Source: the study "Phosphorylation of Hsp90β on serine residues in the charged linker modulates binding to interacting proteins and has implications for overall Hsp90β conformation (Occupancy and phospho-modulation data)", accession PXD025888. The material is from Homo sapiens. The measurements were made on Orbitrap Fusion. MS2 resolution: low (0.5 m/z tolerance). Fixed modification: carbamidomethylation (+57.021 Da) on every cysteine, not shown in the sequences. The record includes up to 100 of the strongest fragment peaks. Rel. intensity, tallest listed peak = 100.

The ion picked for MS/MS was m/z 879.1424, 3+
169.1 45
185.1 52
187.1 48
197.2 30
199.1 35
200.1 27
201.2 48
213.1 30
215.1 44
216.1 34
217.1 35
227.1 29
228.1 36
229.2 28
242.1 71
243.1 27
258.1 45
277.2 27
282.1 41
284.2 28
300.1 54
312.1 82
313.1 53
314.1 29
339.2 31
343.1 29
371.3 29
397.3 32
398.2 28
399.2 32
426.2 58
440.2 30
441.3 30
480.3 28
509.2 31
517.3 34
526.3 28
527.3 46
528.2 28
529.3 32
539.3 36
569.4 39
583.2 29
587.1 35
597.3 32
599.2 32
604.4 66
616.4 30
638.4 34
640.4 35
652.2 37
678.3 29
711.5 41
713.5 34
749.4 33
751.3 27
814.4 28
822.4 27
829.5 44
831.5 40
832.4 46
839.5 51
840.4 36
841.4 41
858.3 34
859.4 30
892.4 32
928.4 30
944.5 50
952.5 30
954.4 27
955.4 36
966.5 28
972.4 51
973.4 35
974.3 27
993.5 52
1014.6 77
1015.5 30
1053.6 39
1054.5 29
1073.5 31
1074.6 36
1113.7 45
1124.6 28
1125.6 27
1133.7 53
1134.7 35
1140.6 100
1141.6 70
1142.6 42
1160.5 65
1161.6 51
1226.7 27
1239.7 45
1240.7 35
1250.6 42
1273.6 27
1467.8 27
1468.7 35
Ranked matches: {"EISQETAVNPVDIVSTLQALQMLK[+8.0142]": 0.99}
Chemical formula: C108[13C]6H195N27[15N]2O39S
Mass error: +0.9 ppm
Explained intensity: 23%
Backbone bonds with an ion: 12 of 23
Protein's organism: Homo sapiens
Neutral mass: 2634.405 Da
Stretches of unproven order: E1-V8, P10-V11, D12-I13, M22-K24
Assignments:
- 215.1: a2
- 399.2: y3
- 440.2: b4-H2O
- 527.3: y4
- 640.4: y5
- 711.5: y6
- 822.4: y7-NH3
- 832.4: y15++
- 839.5: y7
- 858.3: b8
- 952.5: y8
- 954.4: b9-H2O
- 972.4: b9
- 973.4: b9 13C
- 1053.6: y9
- 1054.5: y9 13C
- 1140.6: y10
- 1141.6: y10 13C
- 1239.7: y11
- 1240.7: y11 13C
- 1467.8: y13